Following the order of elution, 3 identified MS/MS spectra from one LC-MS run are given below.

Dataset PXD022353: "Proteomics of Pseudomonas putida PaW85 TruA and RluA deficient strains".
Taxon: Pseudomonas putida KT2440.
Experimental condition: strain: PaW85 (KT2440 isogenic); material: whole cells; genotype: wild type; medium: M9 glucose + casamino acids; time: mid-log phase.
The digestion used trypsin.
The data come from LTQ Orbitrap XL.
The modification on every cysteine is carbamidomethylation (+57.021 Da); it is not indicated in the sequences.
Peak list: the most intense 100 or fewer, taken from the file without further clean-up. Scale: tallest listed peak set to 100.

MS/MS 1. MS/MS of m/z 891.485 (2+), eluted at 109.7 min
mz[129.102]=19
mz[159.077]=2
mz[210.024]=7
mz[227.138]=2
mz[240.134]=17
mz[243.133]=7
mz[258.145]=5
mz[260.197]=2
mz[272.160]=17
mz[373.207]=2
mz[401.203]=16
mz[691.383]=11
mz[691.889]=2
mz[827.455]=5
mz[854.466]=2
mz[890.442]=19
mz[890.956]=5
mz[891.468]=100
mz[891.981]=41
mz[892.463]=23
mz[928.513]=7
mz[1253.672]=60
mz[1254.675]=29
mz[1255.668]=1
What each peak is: 129.102 (y1-H2O), 159.077 (b2), 240.134 (EK-H2O internal), 243.133 (LE internal), 258.145 (EK internal), 260.197 (y2), 272.160 (b3), 373.207 (a4), 401.203 (b4), 691.383 (y13 2+), 691.889 (y13 2+ iso1), 827.455 (y8), 854.466 (b8), 928.513 (y9), 1253.672 (y12), 1254.675 (y12 iso1), 1255.668 (y12 iso2)
Best match: SALEKPLDTPEAQAALK
How sure: highly likely, 90%
Calculated monoisotopic mass: 1780.9571 Da | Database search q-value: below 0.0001 | Protein's organism: Pseudomonas putida

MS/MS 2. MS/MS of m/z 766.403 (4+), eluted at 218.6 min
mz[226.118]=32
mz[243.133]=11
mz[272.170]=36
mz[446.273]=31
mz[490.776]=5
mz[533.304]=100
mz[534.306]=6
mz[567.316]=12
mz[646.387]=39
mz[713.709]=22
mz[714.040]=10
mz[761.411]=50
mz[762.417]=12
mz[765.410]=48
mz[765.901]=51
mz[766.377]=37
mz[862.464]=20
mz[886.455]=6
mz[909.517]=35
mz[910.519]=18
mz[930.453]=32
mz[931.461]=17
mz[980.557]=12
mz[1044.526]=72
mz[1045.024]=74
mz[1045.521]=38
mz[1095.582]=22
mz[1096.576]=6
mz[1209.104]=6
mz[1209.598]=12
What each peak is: 243.133 (b2), 446.273 (y4), 533.304 (y5), 534.306 (y5 iso1), 646.387 (y6), 761.411 (y7), 762.417 (y7 iso1), 862.464 (y8), 1044.526 (b18 2+), 1045.024 (b18 2+ iso1), 1045.521 (b18 2+ iso2), 1209.104 (b21 2+), 1209.598 (b21 2+ iso1)
Best match: IEELGIHTNPNLHLVEYDLTDLSASIR
How sure: highly likely, 90%
Calculated monoisotopic mass: 3061.5720 Da | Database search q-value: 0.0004 | Protein's organism: Pseudomonas putida

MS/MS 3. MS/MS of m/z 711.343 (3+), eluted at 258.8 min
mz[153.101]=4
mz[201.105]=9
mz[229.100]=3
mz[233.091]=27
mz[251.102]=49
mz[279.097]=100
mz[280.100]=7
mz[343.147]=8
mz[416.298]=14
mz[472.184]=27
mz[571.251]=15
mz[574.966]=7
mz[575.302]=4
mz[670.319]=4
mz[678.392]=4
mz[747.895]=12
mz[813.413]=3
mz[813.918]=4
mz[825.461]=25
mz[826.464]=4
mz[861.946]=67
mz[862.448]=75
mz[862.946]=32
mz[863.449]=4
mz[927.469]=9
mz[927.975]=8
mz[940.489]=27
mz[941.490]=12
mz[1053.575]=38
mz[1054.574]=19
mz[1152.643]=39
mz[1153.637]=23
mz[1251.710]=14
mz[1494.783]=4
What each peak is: 201.105 (MP-CO internal), 229.100 (MP internal), 251.102 (a2), 279.097 (b2), 280.100 (b2 iso1), 416.298 (y3), 472.184 (PMNE internal), 571.251 (PMNEV internal), 574.966 (y14 3+), 575.302 (y14 3+ iso1), 670.319 (PMNEVV internal), 678.392 (y5), 747.895 (y12 2+), 813.413 (y13 2+), 813.918 (y13 2+ iso1), 825.461 (y6), 826.464 (y6 iso1), 861.946 (y14 2+), 862.448 (y14 2+ iso1), 862.946 (y14 2+ iso2), 863.449 (y14 2+ iso3), 927.469 (y15 2+), 927.975 (y15 2+ iso1), 940.489 (y7), 941.490 (y7 iso1), 1053.575 (y8), 1054.574 (y8 iso1), 1152.643 (y9), 1153.637 (y9 iso1), 1251.710 (y10), 1494.783 (y12)
Best match: YDMPMNEVVLDFFDRLK
How sure: almost certain, 99%
Calculated monoisotopic mass: 2131.0118 Da | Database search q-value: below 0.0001 | Protein's organism: Pseudomonas putida